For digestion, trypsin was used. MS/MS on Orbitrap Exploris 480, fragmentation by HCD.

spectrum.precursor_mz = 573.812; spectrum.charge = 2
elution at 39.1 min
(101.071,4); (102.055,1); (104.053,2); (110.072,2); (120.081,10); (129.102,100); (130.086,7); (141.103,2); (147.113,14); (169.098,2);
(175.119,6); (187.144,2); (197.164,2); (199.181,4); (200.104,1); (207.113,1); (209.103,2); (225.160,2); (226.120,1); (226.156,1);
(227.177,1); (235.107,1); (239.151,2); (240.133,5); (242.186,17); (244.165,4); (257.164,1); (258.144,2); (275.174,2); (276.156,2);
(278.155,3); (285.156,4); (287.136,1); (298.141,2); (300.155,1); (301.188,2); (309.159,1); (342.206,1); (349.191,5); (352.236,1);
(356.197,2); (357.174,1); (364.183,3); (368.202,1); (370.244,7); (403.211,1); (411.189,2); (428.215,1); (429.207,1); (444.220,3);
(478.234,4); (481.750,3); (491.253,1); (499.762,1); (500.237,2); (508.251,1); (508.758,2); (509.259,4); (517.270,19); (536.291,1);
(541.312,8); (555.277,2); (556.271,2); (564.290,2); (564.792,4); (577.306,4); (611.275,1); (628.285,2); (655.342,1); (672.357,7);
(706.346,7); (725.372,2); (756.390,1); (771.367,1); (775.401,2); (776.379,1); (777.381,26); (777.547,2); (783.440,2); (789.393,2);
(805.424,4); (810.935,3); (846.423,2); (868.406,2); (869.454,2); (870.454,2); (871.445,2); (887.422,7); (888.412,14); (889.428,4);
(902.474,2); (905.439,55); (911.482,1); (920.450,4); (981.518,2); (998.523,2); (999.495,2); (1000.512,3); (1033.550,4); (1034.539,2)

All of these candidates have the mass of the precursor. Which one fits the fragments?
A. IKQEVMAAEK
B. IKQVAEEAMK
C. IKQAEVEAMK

C
How many b and y ions match? 9 for A, 11 for B and 13 for C.

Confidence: 0.99
Ions assigned: 101.071: imm. Q, 102.055: imm. E, 104.053: imm. M, 129.102: y1-18, 130.086: y1-17, 147.113: y1, 200.104: QA internal, 225.160: b2-17, 242.186: b2, 278.155: y2, 300.155: AEV internal, 349.191: y3, 352.236: b3-18, 370.244: b3, 428.215: QAEV internal, 444.220: y8-18^2, 478.234: y4, 508.758: y9-17^2, 517.270: y9^2, 577.306: y5, 706.346: y6, 777.381: y7, 887.422: y8-18, 888.412: y8-17, 905.439: y8, 1000.512: b9, 1033.550: y9